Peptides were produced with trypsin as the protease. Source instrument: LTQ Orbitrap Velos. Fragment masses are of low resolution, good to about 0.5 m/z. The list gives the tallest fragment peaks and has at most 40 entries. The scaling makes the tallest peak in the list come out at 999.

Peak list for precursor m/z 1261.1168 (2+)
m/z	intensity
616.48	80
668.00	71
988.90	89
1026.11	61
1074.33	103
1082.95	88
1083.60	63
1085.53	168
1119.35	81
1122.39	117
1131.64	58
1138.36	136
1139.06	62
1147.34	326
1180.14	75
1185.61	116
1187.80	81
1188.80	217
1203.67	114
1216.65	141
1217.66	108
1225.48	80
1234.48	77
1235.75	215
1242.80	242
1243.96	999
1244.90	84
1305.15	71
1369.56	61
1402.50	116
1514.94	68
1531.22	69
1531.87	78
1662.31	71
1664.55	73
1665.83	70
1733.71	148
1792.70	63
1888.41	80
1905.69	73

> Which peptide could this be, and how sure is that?
VEKSTNEAMEWMNNKLNLQNK (secure, 99%)

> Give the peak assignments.
616.48 is y5+; 988.90 is y16++; 1082.95 is y18++; 1085.53 is y9+; 1119.35 is b10+; 1147.34 is y19++; 1216.65 is y10+; 1217.66 is y10+ iso1; 1402.50 is y11+; 1531.87 is y12+; 1664.55 is b14+; 1733.71 is y14+; 1792.70 is b15+; 1905.69 is b16+

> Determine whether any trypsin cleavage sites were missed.
2 skipped, after K3 and K15.

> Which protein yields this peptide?
Heat shock 70 kDa protein 4 (HSPA4, P34932), residues 734 to 754.

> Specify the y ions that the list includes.
y5, y9, y10, y11, y12, y14, y16, y18 and y19.